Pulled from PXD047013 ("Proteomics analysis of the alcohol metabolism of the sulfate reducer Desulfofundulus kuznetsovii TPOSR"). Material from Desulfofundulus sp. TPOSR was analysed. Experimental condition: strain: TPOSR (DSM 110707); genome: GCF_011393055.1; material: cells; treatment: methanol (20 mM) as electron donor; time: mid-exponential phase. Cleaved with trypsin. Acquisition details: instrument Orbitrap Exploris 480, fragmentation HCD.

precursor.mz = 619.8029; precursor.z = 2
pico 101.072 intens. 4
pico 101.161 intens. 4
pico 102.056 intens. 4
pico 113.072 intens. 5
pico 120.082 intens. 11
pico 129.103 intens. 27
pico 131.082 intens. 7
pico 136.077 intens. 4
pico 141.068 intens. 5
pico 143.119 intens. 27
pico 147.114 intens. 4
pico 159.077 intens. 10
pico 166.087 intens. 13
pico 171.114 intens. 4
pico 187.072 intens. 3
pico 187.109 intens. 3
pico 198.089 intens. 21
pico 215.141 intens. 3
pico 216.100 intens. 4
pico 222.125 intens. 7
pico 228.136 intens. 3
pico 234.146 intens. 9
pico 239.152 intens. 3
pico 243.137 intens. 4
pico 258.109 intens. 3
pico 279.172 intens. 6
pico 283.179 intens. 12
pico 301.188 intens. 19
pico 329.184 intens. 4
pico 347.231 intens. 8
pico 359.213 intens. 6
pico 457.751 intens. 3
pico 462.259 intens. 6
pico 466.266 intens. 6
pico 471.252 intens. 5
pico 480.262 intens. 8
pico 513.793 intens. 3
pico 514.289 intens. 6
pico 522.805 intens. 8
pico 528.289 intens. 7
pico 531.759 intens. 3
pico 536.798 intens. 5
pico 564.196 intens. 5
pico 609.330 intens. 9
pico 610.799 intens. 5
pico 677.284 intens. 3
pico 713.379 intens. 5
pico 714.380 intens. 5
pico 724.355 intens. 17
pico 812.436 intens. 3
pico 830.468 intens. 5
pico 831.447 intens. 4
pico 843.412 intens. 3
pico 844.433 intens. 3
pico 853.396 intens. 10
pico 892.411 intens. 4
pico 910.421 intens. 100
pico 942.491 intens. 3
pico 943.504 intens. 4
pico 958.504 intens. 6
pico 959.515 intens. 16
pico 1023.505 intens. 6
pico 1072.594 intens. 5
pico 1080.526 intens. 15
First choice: GTGIGEDFDLSK
Assignment confidence: 75%
Runners-up: GTGIGEDFDISK 20%
I/L variants: identical fragment masses.
Measured neutral mass: 1237.591 Da
Labelled peaks (first sequence): 147.114 -> y_1 | 234.146 -> y_2 | 347.231 -> y_3 | 462.259 -> y_4 | 609.330 -> y_5 | 724.355 -> y_6 | 853.396 -> y_7 | 910.421 -> y_8 | 1023.505 -> y_9 | 1080.526 -> y_10 | 159.077 -> b_2 | 216.100 -> b_3 | 329.184 -> b_4 | 129.103 -> y_1-H2O | 892.411 -> y_8-H2O | 531.759 -> y_10-H2O^2 | 141.068 -> b_2-H2O | 198.089 -> b_3-H2O | 131.082 -> a_2 | 301.188 -> a_4 | 610.799 -> precursor-H2O^2 | 143.119 -> GI-CO internal | 171.114 -> GI internal | 187.072 -> GE internal | 228.136 -> GIG internal | 102.056 -> Imm-E | 120.082 -> Imm-F